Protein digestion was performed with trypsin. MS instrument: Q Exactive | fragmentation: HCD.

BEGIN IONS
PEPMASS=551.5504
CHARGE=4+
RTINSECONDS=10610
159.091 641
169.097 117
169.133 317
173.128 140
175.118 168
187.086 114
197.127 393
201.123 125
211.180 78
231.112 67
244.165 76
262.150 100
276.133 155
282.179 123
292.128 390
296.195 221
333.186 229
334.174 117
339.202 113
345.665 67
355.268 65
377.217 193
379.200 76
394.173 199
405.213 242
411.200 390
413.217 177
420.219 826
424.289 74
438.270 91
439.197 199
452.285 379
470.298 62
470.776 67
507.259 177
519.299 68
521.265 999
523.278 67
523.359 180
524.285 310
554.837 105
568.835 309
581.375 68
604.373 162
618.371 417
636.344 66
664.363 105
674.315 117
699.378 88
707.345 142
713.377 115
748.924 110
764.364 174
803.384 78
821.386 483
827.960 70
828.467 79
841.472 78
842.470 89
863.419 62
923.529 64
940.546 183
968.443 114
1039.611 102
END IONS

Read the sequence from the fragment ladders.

Since the precursor at m/z 551.5504 has charge 4+, its neutral mass is 2202.172 Da.

For the y series, read from the C-terminus and start from water plus a proton (19.018):
y1 175.118: +156.100 = R
y2 262.150: +87.032 = S
y3 333.186: +71.036 = A
y4 420.219: +87.033 = S
y5 521.265: +101.046 = T
y6 707.345: +186.080 = W
y7 764.364: +57.019 = G
y8 821.386: +57.022 = G
y9 968.443: +147.057 = F
Remainder from the last y ion to MH+: 1234.74 = residues left unassigned

b ladder (N-terminus first), start = proton (1.007):
b 355.268: +354.261 = residues left unassigned
b 470.298: +115.030 = D
b 713.377: +243.079 = maybe D + Q, or E + N; order not shown
b 841.472: +128.095 = K
b 940.546: +99.074 = V

The complement of y 968.443 lies 295.20 from b 940.546: residues left unassigned

So far the sequence reads [354.261 Da]D[243.079 Da]KV[295.20 Da]FGGWTSASR, with masses in place of the unread parts.

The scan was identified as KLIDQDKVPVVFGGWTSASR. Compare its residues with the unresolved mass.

- KLI: calculated 354.263, observed 354.261
- QD: calculated 243.086, observed 243.079
- PVV: calculated 295.190, observed 295.20
Peptide mass: 2202.180 Da (calculated).

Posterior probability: 0.99
Fragment assignments:
159.091	imm(W)
169.133	b3-H2O 2+
175.118	y1
197.127	int VP
262.150	y2
296.195	int VPV
333.186	y3
345.665	y6-NH3 2+
355.268	b3
411.200	y8 2+
420.219	y4
424.289	int KVPV
452.285	b4-H2O
470.298	b4
470.776	b8 2+
519.299	b9 2+
521.265	y5
568.835	b10 2+
618.371	b11 2+
707.345	y6
713.377	b6
748.924	b14 2+
764.364	y7
803.384	y8-H2O
821.386	y8
841.472	b7
940.546	b8
968.443	y9